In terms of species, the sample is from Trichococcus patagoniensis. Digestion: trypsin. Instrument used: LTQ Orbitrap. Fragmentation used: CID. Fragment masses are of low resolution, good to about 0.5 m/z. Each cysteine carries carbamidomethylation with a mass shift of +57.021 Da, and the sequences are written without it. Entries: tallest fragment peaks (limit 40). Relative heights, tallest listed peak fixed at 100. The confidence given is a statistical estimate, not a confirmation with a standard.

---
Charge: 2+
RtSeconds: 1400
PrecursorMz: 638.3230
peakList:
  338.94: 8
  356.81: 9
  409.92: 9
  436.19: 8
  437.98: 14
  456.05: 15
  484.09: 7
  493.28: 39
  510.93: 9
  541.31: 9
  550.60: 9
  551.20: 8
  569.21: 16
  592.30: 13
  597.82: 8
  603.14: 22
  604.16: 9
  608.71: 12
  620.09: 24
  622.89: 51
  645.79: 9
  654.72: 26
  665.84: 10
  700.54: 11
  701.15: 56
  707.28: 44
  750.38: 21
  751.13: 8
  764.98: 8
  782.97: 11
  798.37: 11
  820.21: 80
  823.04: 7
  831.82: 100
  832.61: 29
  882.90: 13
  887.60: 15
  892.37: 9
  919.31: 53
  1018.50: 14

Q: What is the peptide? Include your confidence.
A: {"EGAVVIDVGM(+15.99)NR": "near certain"}

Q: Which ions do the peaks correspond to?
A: b4-H2O (338.94), b4 (356.81), y3 (436.19), b5-H2O (437.98), b5 (456.05), y4 (493.28), b6-H2O (551.20), b6 (569.21), y5 (592.30), y6 (707.28), y7 (820.21), y8 (919.31), y9 (1018.50)

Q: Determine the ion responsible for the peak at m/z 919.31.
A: That peak, m/z 919.31, is y8: the last 8 residues (VIDVGMNR), charge 1+.

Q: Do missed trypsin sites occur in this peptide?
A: Missed cleavages: none.

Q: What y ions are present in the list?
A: y3, y4, y5, y6, y7, y8 and y9.

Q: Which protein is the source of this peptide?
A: Bifunctional protein FolD (folD, A0A2T5IKH1), residues 222 to 233.